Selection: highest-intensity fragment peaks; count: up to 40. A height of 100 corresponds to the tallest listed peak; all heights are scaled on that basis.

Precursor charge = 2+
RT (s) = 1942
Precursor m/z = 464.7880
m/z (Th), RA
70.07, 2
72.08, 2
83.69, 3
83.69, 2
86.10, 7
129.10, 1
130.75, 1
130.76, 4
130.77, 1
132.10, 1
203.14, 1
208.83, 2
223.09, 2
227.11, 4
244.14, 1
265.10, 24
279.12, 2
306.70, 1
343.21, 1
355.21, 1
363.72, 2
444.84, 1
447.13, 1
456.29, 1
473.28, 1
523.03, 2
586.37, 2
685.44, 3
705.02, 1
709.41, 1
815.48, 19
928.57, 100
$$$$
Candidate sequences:
1) SRVIRNAL (near certain)
Chemical formula: C39H73N15O11
Calculated mass: 927.5614 Da
Precursor error: +0.1 ppm
Share of listed intensity explained: 66%
Bond coverage: 6 of 7
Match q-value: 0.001
Source protein: Nck-associated protein 1-like (NCKAP1L, P55160)
Residues: 763-770
Measured neutral mass: 927.561 Da
Residues the ladder does not order: S1-R2
Assigned peaks: 72.08 = Imm-V | 86.10 = Imm-L/I | 132.10 = y1 | 203.14 = y2 | 227.11 = b2-NH3 | 244.14 = b2 | 306.70 = b5(2+) | 343.21 = b3 | 355.21 = b6-NH3(2+) | 363.72 = b6(2+) | 456.29 = b4 | 473.28 = y4 | 586.37 = y5 | 685.44 = y6 | 709.41 = b6-NH3 | 928.57 = p

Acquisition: Sample: Homo sapiens. No protease was added before measurement. Instrument for these spectra: Q Exactive HF.